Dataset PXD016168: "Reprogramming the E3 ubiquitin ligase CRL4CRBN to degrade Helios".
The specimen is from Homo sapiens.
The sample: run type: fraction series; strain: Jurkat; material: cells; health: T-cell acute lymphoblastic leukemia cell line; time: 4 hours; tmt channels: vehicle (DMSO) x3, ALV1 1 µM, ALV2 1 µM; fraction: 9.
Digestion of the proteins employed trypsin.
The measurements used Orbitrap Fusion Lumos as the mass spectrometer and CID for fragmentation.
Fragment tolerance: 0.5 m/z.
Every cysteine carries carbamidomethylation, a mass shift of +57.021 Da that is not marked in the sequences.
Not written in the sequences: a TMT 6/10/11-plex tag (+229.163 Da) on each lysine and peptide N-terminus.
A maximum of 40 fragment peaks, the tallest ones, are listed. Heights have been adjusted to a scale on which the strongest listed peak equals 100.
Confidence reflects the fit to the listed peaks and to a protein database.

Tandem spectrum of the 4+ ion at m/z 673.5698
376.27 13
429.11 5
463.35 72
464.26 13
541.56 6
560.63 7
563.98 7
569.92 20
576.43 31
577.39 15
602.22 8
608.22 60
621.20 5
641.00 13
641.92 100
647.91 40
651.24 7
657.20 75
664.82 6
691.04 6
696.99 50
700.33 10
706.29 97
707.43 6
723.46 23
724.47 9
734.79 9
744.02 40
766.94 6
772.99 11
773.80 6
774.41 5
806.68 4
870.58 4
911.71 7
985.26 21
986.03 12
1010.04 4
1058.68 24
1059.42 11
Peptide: GYSHSCCISQHCDFFISK
Chance of being right: 99%
Error: +2.1 ppm
Matched intensity: 61%
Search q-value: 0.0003
Species: Homo sapiens
Neutral mass: 2690.250 Da
Order taken from the database: G1-C12
Assigned peaks:
376.27,y1 +K
463.35,y2 +S
576.43,y3 +I
723.46,y4 +F
870.58,y5 +F
569.92,b12³⁺
608.22,b13³⁺ +D
985.26,b14²⁺ +F
657.20,b14³⁺
1058.68,b15²⁺ +F
744.02,b16³⁺ +I
772.99,b17³⁺ +S
706.29,y9²⁺ or b15³⁺
464.26,y2 iso1
577.39,y3 iso1
724.47,y4 iso1